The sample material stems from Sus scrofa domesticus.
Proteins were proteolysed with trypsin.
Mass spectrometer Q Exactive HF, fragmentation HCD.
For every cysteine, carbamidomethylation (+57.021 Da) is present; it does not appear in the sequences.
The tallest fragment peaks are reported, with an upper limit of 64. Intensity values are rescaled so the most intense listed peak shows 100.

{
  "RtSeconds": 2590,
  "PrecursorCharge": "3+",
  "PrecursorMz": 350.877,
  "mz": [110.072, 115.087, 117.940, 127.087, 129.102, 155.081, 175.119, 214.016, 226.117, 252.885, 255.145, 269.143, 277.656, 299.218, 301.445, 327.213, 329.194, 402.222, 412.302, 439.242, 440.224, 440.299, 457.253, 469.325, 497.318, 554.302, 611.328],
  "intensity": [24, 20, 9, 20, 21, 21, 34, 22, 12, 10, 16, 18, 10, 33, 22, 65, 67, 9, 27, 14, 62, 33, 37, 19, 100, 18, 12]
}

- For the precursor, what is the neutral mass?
  Subtract 1.00728 from the m/z and multiply the result by 3: 1049.609 Da.

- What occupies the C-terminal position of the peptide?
  Arginine, written R.

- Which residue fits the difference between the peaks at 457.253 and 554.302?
  A gap of 97.049 fits proline (P), residue mass 97.053.

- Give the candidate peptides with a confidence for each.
  #1 RGLLGPQGPR	very strong, 99%

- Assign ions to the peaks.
  127.087 int GP-CO, 155.081 int GP, 175.119 y1, 226.117 int PQ, 255.145 y2-NH3, 269.143 y5-NH3++, 277.656 y5++, 299.218 a3, 327.213 b3, 329.194 y3, 412.302 a4, 439.242 y4-H2O, 440.224 y4-NH3, 440.299 b4, 457.253 y4, 469.325 a5, 497.318 b5, 554.302 y5, 611.328 y6